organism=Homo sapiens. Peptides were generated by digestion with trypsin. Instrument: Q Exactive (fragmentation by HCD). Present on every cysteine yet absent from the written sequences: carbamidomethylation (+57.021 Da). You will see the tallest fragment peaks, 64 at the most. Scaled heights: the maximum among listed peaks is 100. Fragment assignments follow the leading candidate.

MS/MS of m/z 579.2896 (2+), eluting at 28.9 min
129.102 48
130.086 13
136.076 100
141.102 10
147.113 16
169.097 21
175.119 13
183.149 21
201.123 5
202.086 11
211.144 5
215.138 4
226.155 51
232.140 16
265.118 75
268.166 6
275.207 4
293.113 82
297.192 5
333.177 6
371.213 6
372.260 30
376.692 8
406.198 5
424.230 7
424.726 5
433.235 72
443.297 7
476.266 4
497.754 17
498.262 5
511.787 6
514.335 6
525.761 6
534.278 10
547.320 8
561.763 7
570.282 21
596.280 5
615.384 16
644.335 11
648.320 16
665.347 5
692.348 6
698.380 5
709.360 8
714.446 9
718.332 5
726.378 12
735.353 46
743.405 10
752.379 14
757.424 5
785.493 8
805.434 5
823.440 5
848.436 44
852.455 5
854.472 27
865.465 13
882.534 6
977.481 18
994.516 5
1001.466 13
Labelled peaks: 175.119 is y1 +R | 232.140 is y2 +G | 665.347 is y5 +NYR | 333.177 is y5++ | 752.379 is y6 +S | 376.692 is y6++ | 865.465 is y7 +L | 433.235 is y7++ | 497.754 is y8++ +E | 293.113 is b2 +YE | 406.198 is b3 +L | 371.213 is y3-NH3 | 534.278 is y4-NH3 | 648.320 is y5-NH3 | 735.353 is y6-NH3 | 848.436 is y7-NH3 | 424.230 is y7-H2O++ | 424.726 is y7-NH3++ | 977.481 is y8-NH3 | 265.118 is a2 | 570.282 is precursor-H2O++ | 201.123 is internal LS | 136.076 is imm(Y)
Proposed peptide: YELSNYRGR 99%
Formula: C50H76N16O16
Theoretical neutral mass: 1156.5625 Da
Share of listed intensity explained: 57%
Bond coverage: 6 of 8
Source protein: Gamma-crystallin D (CRYGD, P07320)
Location: 134-142
Stretches of unproven order: N5-R7